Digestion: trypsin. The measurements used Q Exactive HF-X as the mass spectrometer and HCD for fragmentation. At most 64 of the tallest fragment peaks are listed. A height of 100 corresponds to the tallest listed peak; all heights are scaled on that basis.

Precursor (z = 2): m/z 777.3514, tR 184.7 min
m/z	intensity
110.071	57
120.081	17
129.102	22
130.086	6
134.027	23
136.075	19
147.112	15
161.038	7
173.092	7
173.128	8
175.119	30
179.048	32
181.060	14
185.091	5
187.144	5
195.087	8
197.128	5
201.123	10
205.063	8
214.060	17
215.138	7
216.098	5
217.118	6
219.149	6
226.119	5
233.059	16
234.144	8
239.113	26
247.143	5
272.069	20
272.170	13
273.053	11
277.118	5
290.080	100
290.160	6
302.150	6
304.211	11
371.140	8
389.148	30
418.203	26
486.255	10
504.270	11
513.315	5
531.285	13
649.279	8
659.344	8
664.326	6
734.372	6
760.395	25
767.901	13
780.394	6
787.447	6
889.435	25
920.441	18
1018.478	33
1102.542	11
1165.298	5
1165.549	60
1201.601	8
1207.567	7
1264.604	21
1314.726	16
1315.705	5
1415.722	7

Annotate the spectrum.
[(175.119, "y1"), (418.203, "y4"), (531.285, "y5"), (659.344, "y6"), (760.395, "y7"), (889.435, "y8"), (1018.478, "y9"), (1165.549, "y10"), (1264.604, "y11"), (290.080, "b2"), (389.148, "b3"), (272.069, "b2-18"), (273.053, "b2-17"), (371.140, "b3-18"), (134.027, "a1"), (219.149, "internal VF-28"), (247.143, "internal VF"), (277.118, "internal FE"), (120.081, "imm(F)")]

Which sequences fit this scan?
C[+58.0055]QVFEETQIGGER (99%)

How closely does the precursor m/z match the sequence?
The theoretical m/z is 777.3487, which gives an error of +3.5 ppm.

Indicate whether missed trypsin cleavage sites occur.
It has none.

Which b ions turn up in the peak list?
b2 and b3.